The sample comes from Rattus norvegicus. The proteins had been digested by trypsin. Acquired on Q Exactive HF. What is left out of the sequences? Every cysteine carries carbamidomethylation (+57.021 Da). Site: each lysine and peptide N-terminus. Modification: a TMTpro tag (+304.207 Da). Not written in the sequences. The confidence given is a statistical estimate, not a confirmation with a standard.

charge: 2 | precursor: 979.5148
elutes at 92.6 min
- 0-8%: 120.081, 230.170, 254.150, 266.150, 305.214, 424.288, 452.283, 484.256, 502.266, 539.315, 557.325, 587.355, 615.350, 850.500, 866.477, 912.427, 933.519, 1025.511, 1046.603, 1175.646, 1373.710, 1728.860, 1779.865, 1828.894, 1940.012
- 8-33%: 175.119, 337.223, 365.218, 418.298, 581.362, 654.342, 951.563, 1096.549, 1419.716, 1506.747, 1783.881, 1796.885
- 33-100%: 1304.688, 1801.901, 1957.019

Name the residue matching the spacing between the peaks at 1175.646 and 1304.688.
The separation is 129.042, consistent with glutamate (E) at residue mass 129.043.

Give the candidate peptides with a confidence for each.
1. FSN(deam)EEIAMATVTALR: 0.99

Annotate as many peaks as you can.
ion	m/z
imm F	120.081
y1	175.119
whole tag	305.214
a1	424.288
b1	452.283
b2	539.315
b3	654.342
b5	912.427
y9	933.519
b6	1025.511
y10	1046.603
b7	1096.549
y11	1175.646
y12	1304.688
y13	1419.716
y14	1506.747

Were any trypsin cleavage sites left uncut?
None present.

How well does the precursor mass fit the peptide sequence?
The error is 0.0 ppm, given a calculated m/z of 979.5148.